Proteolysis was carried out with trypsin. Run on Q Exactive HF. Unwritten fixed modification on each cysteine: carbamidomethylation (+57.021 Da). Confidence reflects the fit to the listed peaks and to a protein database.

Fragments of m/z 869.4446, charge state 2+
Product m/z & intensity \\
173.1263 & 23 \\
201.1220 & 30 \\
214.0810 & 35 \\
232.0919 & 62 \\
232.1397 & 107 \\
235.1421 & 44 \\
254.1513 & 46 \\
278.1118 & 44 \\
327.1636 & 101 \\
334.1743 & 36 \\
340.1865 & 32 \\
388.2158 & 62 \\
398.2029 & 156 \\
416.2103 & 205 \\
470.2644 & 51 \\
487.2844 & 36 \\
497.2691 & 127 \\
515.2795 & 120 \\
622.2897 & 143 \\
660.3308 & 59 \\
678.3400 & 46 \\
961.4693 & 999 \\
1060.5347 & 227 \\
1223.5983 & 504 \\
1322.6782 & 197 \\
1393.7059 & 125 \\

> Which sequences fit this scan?
SGSLAVYVPLEGGFEGR
Probability correct: 99%
Not ruled out: -

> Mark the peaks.
y2 232.1397
y6 622.2897
y9 961.4693
y10 1060.5347
y11 1223.5983
y12 1322.6782
y13 1393.7059
b3 232.0919
b5 416.2103
b6 515.2795
b7 678.3400
b3-18 214.0810
b4-18 327.1636
b5-18 398.2029
b6-18 497.2691
b7-18 660.3308
a5 388.2158
a6 487.2844
internal-SL-28 173.1263
internal-SL 201.1220
internal-AVY 334.1743
internal-PLE 340.1865